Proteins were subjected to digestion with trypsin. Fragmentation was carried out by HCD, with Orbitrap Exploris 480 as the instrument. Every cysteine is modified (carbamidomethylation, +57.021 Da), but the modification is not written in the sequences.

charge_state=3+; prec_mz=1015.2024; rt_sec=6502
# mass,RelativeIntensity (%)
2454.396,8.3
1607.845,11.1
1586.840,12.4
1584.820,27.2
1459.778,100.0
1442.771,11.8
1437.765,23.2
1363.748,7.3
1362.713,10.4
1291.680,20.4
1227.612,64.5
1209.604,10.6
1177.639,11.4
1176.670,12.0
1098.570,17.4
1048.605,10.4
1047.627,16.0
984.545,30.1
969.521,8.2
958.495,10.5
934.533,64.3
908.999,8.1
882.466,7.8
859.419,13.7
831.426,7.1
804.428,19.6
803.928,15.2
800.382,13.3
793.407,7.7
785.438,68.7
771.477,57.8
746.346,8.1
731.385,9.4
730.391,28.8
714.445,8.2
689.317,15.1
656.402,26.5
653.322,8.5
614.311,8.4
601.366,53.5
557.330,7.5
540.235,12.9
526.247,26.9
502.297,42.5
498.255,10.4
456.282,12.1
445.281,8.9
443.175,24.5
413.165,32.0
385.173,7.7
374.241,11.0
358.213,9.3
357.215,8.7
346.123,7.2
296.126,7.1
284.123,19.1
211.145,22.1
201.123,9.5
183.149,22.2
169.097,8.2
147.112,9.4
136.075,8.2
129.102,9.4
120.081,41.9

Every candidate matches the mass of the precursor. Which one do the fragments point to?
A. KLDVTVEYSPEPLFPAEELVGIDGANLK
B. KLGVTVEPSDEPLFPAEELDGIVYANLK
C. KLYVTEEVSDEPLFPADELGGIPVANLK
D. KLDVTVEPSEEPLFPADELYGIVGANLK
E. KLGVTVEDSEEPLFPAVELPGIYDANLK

Select D (KLDVTVEPSEEPLFPADELYGIVGANLK). Matched b and y ions per candidate: 10 for A, 3 for B, 3 for C, 27 for D and 3 for E.

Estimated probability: 99%
Peaks accounted for:
147.11 → y1
374.24 → y3
445.28 → y4
502.30 → y5
601.37 → y6
714.45 → y7
771.48 → y8
934.53 → y9
1047.63 → y10
1176.67 → y11
1291.68 → y12
1362.71 → y13
1459.78 → y14
730.39 → y14++
803.93 → y15++
909.00 → y17++
357.22 → b3
456.28 → b4
557.33 → b5
656.40 → b6
785.44 → b7
969.52 → b9
1098.57 → b10
1227.61 → b11
614.31 → b11++
1437.77 → b13
1584.82 → b14
129.10 → y1-H2O
1442.77 → y14-NH3
1209.60 → b11-H2O
169.10 → internal-PA
183.15 → internal-PL-CO
201.12 → internal-VT
211.15 → internal-PL
284.12 → internal-PAD
346.12 → internal-SEE
358.21 → internal-PLF
413.17 → internal-PADE
443.18 → internal-EPSE
540.24 → internal-PSEEP
689.32 → internal-PADELY
120.08 → imm F
136.08 → imm Y
804.43 → y15++ isotope